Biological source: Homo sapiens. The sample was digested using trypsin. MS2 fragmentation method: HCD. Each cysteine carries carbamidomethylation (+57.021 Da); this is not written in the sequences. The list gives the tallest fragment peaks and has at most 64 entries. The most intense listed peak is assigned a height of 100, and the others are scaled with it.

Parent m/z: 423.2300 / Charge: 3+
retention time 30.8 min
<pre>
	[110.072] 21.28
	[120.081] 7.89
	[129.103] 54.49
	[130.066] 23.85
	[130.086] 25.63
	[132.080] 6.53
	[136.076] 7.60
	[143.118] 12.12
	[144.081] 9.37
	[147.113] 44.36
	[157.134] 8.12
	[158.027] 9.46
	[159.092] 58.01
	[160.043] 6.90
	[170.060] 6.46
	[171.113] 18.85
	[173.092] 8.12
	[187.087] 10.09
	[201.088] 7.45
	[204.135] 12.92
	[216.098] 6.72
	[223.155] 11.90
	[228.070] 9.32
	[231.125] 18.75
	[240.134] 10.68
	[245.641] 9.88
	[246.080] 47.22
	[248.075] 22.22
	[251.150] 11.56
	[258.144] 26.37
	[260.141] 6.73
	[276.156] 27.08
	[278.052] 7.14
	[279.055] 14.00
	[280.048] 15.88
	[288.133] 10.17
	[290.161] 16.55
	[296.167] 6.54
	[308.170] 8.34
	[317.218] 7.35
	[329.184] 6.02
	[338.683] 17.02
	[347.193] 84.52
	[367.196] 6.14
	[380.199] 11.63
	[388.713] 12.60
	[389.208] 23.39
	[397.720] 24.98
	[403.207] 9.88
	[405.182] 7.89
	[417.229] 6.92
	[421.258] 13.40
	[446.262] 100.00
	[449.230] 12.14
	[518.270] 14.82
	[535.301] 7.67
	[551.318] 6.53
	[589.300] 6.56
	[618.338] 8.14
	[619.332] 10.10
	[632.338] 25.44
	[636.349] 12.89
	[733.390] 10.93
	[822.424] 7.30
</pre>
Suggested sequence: [Acetyl]-KHINTWVAEK (90%)
Chemical formula: C58H90N16O16
Organism: Homo sapiens
Stretches of unproven order: none
Identified fragments: 147.113 y1, 276.156 y2, 347.193 y3, 446.262 y4, 632.338 y5, 733.390 y6, 367.196 y6^2, 171.113 b1, 308.170 b2, 421.258 b3, 535.301 b4, 636.349 b5, 822.424 b6, 129.103 y1-H2O, 130.086 y1-NH3, 258.144 y2-H2O, 130.066 y2-NH3^2, 329.184 y3-H2O, 290.161 b2-H2O, 518.270 b4-NH3, 618.338 b5-H2O, 403.207 b6-NH3^2, 143.118 a1, 417.229 precursor-H2O^3, 173.092 internal-AE-CO, 201.088 internal-AE, 216.098 internal-NT, 223.155 internal-HI-CO, 251.150 internal-HI, 260.141 internal-TW-CO, 288.133 internal-TW, 110.072 imm. H, 159.092 imm. W